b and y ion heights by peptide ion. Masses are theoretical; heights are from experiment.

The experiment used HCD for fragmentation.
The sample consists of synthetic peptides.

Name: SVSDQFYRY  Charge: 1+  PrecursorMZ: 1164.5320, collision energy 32
(776.373, 100) y5
(983.458, 16) b8
(517.225, 10) b5
(664.294, 10) b6
(187.108, 7) b2
(648.314, 6) y4
(501.246, 6) y3
(338.182, 6) y2
(389.167, 5) b4
(891.400, 4) y6
(274.140, 3) b3
(978.432, 2) y7

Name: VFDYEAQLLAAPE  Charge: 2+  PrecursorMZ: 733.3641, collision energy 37
(245.113, 100) y2
(362.171, 6) b3
(316.150, 5) y3
(853.373, 4) b7
(966.457, 3) b8
(148.060, 3) y1
(247.144, 3) b2
(725.314, 2) b6
(654.277, 2) b5
(525.234, 1) b4
(1079.541, 1) b9
(387.187, 1) y4

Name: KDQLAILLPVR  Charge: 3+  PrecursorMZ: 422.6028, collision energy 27
(371.240, 100) y3
(669.393, 44) b6
(484.324, 40) y4
(597.408, 36) y5
(556.309, 33) b5
(782.477, 24) b7
(186.124, 12) y3(2+)
(175.119, 11) y1
(710.492, 8) y6
(485.272, 7) b4
(372.188, 4) b3
(242.666, 3) y4(2+)
(274.187, 3) y2
(244.129, 3) b2
(278.658, 3) b5(2+)
(335.200, 1) b6(2+)
(895.561, 1) b8
(781.529, 1) y7
(391.742, 1) b7(2+)
(243.140, 1) b4(2+)
(299.208, 1) y5(2+)
(355.750, 1) y6(2+)
(186.598, 1) b3(2+)